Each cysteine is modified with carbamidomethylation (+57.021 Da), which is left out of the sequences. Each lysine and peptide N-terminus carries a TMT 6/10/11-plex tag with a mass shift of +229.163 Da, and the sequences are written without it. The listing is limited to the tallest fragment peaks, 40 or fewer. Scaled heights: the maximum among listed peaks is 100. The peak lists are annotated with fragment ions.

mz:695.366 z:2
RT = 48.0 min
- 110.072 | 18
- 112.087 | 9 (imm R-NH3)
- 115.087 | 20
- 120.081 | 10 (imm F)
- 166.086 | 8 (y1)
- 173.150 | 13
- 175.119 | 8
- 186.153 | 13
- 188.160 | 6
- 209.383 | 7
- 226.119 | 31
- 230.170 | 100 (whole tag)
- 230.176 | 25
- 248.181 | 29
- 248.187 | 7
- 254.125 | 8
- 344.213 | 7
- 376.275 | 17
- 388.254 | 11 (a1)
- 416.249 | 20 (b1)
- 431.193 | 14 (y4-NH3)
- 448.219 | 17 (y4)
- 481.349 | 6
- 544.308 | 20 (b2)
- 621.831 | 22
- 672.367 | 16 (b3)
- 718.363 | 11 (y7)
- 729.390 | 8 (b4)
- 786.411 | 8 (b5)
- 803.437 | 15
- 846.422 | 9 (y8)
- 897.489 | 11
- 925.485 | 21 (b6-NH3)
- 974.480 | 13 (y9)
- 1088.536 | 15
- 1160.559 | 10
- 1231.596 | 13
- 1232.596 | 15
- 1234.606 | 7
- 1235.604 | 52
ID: WQQGGRPQGF - very high
Modified residues: only the fixed ones | Theoretical neutral mass: 1388.7152 Da | Share of listed intensity explained: 44% | Source protein: Polyadenylate-binding protein 4 (PABPC4, Q13310) | Residues: 437-446 | Taxon: Homo sapiens | Measured neutral mass: 1388.717 Da | Termini: one end was not made by the enzyme

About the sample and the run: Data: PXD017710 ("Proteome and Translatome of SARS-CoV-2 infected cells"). The sample was prepared from Homo sapiens. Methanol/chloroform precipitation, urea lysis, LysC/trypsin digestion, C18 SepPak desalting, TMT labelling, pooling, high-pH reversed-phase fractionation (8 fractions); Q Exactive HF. Sample details: run type: fraction series; material: cells; fraction: 6. Digestion: trypsin. Measured on Q Exactive HF (HCD).